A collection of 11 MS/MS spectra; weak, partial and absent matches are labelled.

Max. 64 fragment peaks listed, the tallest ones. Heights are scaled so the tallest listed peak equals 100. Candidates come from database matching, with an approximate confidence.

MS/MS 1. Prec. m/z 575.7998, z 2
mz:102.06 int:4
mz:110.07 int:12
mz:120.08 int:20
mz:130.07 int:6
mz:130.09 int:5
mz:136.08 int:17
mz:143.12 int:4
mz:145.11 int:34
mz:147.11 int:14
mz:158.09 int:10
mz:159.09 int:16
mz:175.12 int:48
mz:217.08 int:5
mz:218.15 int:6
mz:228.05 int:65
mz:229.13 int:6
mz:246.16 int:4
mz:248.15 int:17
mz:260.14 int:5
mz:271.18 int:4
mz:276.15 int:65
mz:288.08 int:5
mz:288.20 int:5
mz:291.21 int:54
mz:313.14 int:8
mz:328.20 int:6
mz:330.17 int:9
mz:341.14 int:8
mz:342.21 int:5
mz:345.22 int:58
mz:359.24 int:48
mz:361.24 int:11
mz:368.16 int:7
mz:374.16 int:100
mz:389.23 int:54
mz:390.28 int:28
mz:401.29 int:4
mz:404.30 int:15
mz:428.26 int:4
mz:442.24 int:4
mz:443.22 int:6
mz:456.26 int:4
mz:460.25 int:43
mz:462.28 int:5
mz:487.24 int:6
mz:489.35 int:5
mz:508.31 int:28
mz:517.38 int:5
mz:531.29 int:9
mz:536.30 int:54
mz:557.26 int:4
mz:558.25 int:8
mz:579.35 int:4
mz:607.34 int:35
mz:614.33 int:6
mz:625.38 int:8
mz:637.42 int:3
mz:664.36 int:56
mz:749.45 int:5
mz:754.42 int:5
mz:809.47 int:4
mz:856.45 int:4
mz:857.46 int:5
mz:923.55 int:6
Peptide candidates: none found

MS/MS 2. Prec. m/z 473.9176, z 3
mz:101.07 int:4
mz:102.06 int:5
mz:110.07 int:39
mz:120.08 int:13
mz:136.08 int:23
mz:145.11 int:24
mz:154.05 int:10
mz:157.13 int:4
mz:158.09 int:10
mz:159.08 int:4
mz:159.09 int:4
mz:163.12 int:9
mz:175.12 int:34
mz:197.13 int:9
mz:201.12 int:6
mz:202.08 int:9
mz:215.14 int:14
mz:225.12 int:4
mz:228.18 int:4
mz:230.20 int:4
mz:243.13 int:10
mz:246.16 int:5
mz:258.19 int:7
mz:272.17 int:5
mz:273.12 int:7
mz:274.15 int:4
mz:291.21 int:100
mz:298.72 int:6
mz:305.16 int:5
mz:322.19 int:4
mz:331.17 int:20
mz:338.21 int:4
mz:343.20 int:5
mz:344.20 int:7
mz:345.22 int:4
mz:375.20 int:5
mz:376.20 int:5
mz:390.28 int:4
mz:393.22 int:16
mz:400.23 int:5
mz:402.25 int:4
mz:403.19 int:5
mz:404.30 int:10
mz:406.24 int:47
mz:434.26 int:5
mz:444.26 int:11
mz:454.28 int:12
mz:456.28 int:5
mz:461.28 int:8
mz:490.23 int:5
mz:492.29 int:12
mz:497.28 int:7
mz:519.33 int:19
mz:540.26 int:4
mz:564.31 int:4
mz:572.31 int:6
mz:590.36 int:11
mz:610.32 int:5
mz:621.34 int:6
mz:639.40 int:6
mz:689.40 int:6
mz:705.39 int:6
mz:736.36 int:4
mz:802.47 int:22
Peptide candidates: not identified

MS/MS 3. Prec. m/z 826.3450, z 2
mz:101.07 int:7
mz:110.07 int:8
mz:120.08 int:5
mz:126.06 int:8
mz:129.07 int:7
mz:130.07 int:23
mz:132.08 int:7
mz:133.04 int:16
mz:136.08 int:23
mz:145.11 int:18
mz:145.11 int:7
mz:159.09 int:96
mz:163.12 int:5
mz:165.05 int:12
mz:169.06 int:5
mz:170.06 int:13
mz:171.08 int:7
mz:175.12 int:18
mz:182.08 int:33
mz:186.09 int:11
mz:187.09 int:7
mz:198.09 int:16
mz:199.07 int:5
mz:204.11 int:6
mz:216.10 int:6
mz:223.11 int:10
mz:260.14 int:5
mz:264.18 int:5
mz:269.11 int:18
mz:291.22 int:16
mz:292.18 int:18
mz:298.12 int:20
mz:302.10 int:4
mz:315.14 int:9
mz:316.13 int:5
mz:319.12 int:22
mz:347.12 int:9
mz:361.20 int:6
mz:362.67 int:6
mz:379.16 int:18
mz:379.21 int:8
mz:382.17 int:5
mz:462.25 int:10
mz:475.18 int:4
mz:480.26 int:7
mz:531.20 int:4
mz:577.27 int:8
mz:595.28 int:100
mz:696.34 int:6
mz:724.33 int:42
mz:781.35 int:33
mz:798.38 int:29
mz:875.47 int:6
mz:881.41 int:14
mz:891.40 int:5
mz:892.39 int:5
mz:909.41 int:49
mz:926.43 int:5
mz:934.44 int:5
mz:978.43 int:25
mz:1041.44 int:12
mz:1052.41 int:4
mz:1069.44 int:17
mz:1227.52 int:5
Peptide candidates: none found

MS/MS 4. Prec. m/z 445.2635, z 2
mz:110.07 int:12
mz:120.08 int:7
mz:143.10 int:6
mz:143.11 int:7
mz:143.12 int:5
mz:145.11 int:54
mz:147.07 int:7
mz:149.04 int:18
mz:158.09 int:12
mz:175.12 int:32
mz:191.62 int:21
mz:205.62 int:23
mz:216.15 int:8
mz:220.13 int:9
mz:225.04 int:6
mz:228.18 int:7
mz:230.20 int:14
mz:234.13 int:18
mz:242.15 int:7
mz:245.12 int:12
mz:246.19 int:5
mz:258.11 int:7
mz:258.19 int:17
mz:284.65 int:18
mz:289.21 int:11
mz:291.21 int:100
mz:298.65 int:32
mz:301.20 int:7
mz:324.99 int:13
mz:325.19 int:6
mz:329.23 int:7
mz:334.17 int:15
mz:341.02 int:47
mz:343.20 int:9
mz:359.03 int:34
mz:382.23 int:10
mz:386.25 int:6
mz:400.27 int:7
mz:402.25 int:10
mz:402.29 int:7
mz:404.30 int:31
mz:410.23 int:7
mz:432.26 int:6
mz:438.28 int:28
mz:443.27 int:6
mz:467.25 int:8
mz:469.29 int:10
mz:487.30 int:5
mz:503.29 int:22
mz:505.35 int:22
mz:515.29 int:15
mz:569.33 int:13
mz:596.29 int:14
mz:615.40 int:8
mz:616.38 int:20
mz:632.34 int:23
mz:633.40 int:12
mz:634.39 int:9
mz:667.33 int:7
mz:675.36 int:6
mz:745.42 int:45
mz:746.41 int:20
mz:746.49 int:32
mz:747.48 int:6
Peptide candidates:
1. [iTRAQ4plex]-LEAGLSR, probability 85%
Elemental formula: C35[13C]3H68N11[15N]O12; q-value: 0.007
What each peak is: {"145.11": "tag ion", "175.12": "y1", "632.34": "y6", "503.29": "y5", "258.19": "b1", "515.29": "b4", "230.20": "a1", "158.09": "y1-NH3", "245.12": "y2-NH3", "432.26": "y4", "487.30": "a4"}

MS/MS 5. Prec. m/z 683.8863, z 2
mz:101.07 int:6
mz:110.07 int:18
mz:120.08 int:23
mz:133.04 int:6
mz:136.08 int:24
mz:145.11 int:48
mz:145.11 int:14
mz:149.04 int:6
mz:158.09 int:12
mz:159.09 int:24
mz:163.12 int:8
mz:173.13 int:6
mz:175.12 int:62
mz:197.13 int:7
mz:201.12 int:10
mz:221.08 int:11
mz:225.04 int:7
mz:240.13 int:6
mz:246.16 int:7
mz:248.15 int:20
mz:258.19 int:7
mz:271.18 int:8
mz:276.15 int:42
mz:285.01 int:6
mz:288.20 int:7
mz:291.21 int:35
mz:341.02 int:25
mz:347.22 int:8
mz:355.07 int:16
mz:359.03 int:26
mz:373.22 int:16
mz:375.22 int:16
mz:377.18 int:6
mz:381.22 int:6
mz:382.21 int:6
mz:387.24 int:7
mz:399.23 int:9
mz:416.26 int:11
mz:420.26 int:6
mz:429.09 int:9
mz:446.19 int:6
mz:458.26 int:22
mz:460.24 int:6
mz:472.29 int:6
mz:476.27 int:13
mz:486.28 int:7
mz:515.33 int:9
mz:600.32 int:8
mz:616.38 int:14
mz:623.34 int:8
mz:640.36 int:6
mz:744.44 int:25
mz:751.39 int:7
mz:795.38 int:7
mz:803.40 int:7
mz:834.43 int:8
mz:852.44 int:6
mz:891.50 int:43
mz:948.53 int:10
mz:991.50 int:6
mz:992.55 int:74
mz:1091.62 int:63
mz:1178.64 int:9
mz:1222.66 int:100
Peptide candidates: none found

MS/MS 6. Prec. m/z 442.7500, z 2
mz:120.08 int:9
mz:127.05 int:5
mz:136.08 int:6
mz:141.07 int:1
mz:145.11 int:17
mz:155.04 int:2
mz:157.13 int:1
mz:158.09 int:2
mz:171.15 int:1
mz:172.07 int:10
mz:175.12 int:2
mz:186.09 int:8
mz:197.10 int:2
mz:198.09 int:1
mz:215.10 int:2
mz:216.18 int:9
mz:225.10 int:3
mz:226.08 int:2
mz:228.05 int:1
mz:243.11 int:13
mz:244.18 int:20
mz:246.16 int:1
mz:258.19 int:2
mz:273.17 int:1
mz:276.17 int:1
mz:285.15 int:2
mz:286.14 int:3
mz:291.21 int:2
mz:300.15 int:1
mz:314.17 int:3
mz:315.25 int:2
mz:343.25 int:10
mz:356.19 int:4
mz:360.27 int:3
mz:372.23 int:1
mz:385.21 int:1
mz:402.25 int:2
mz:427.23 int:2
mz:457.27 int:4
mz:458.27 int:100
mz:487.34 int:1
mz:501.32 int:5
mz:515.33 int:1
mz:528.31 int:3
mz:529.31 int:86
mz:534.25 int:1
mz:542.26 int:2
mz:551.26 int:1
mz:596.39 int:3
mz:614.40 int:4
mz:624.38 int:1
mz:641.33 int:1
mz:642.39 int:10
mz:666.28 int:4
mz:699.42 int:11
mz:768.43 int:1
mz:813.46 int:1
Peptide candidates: none found

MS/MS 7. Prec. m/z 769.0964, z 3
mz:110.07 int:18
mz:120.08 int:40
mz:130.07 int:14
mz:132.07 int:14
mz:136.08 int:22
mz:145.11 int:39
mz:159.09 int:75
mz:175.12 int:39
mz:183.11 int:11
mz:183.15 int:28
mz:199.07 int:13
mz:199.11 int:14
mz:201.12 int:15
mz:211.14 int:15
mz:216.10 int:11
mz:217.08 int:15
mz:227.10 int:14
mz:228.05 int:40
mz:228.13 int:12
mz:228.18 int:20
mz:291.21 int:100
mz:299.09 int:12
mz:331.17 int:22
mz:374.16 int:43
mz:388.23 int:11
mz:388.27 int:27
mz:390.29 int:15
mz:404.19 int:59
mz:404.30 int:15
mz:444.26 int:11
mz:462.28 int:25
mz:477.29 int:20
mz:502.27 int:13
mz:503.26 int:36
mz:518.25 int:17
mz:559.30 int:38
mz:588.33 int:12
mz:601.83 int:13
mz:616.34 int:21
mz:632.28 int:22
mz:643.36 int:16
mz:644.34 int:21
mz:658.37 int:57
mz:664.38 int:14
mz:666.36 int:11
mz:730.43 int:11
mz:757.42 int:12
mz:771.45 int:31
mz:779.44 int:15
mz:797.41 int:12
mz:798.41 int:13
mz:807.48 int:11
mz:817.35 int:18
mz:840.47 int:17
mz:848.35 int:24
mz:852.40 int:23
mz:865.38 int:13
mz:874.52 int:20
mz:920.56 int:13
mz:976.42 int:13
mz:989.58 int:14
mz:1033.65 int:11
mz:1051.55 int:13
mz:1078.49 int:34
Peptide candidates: unidentified

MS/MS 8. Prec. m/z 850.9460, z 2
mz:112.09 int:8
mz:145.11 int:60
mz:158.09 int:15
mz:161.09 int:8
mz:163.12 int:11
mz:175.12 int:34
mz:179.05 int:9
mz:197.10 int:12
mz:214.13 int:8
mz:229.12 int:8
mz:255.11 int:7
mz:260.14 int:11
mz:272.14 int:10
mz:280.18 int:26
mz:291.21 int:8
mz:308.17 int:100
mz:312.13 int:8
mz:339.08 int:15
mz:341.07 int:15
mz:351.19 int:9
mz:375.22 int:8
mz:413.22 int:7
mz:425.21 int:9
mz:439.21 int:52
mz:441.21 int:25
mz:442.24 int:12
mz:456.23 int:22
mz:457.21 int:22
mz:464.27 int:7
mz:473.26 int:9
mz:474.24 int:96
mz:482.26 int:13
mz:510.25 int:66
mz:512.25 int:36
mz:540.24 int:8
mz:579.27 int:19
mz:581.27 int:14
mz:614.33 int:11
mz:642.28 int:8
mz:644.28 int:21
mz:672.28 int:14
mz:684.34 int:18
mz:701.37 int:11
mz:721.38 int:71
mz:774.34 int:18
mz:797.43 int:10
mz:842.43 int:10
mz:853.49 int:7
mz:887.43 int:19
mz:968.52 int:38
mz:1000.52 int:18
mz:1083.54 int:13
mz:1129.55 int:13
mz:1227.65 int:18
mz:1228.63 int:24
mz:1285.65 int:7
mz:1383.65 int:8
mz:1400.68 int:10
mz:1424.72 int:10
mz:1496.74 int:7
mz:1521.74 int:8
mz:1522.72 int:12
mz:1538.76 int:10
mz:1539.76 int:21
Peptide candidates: unidentified

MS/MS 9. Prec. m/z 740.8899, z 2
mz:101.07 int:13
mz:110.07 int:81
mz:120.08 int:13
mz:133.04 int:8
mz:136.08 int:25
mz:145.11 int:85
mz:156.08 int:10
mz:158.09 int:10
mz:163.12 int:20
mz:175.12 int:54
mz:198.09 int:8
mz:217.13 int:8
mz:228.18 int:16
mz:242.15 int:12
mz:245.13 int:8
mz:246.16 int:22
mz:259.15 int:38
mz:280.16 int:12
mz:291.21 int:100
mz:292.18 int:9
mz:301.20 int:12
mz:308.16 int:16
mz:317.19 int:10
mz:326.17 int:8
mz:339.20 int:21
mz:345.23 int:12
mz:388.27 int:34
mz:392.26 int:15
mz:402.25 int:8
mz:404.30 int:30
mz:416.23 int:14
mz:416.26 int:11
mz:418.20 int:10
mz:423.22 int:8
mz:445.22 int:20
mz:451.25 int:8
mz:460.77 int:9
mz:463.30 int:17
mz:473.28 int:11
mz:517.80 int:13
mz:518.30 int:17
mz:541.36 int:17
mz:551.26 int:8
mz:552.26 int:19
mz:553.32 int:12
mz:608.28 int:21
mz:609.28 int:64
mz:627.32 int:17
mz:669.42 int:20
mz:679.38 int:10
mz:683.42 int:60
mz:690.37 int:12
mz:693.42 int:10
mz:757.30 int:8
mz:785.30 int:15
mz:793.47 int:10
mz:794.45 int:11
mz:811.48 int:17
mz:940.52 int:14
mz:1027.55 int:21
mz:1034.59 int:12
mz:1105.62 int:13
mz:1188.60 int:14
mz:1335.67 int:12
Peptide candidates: unassigned

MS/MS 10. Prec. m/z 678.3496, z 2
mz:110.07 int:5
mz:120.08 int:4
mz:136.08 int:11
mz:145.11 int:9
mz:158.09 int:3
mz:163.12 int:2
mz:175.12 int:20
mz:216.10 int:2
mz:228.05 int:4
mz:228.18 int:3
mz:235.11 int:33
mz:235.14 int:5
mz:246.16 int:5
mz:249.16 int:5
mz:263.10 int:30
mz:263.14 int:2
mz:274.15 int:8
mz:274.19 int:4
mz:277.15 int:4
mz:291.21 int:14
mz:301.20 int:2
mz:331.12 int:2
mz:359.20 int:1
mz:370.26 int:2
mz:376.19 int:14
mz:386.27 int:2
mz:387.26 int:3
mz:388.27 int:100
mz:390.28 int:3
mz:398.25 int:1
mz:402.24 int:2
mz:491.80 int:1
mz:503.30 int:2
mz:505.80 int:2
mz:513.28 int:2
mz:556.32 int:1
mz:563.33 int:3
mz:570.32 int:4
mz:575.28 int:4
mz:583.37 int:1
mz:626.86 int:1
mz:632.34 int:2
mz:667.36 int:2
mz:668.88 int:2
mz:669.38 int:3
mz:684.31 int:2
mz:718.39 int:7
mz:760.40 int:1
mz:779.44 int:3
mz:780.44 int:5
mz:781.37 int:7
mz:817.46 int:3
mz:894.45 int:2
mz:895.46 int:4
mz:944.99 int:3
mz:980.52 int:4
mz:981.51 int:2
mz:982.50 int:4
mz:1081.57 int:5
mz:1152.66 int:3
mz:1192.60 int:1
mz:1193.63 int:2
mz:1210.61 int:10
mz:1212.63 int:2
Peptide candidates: not identified

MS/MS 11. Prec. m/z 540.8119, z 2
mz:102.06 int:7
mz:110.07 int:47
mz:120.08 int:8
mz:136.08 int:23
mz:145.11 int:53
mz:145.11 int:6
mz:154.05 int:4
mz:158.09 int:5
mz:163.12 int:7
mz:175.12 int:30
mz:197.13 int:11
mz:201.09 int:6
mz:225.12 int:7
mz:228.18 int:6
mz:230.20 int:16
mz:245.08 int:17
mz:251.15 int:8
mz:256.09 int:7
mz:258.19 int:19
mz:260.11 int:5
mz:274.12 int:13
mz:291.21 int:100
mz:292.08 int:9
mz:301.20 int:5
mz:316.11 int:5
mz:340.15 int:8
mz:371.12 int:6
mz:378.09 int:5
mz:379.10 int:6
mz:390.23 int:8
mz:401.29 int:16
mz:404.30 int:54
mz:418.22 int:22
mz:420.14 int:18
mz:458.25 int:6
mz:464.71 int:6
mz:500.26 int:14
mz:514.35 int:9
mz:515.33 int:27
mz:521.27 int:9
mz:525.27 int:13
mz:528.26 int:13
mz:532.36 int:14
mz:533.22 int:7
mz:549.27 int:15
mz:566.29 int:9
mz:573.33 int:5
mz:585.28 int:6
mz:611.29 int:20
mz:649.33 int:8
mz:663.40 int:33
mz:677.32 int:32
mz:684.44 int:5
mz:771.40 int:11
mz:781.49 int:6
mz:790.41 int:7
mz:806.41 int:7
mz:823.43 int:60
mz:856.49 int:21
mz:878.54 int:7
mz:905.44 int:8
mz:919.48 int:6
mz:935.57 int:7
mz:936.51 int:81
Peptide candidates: unidentified

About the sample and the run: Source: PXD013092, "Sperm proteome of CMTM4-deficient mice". Organism of origin: Mus musculus. Proteolytic enzyme: trypsin. MS instrument: Q Exactive.